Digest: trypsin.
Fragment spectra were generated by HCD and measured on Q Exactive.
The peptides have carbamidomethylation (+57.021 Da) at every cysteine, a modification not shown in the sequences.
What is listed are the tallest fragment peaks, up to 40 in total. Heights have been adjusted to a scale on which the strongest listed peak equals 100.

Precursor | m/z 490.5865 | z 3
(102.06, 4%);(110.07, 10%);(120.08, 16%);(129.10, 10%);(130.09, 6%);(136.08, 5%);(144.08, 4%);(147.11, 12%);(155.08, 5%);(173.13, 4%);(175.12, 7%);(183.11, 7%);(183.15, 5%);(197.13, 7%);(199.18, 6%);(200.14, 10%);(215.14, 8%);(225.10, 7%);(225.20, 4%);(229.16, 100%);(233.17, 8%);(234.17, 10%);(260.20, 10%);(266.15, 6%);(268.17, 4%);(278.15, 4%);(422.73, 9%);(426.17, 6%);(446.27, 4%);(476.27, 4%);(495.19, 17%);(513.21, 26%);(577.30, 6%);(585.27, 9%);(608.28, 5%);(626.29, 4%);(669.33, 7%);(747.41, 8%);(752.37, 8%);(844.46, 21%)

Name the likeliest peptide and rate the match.
HSSNSLPGLMADLK
Conf.: 0.99

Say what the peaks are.
147.11: y1, 260.20: y2, 577.30: y5, 747.41: y7, 844.46: y8, 422.73: y8^2, 225.10: b2, 426.17: b4, 513.21: b5, 626.29: b6, 129.10: y1-H2O, 130.09: y1-NH3, 495.19: b5-H2O, 608.28: b6-H2O, 268.17: int(LPG), 585.27: int(PGLMAD), 110.07: immonium H